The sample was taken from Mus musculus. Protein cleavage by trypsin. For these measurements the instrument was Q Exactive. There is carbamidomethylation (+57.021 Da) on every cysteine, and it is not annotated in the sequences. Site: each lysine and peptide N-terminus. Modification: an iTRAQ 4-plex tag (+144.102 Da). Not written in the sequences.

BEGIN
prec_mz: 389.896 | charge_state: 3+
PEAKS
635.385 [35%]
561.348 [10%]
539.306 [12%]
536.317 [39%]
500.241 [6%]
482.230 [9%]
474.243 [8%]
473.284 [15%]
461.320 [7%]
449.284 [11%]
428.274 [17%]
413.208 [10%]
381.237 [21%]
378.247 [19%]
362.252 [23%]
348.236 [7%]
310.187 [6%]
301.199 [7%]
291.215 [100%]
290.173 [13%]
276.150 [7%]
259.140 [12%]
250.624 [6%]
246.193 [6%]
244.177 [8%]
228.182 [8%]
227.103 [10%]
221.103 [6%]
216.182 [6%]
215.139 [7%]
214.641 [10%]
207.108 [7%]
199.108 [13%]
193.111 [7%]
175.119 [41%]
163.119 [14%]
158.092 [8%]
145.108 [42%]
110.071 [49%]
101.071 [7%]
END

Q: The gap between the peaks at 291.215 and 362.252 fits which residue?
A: Here the gap is 71.037, a match for alanine (A) with its residue mass of 71.037.

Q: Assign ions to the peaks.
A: y1 +K at 291.22, y2 +A at 362.25, y4 +AQ at 561.35, b1 +V at 244.18, b2 +H at 381.24, y3-NH3 at 473.28, a1 at 216.18, immonium Q at 101.07, immonium H at 110.07, tag ion at 145.11

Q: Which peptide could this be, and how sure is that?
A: VHPEAQAK (firm)

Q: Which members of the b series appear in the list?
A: b1 and b2.

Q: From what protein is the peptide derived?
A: Proteasome activator complex subunit 1 (Psme1, P97371), residues 6 to 13.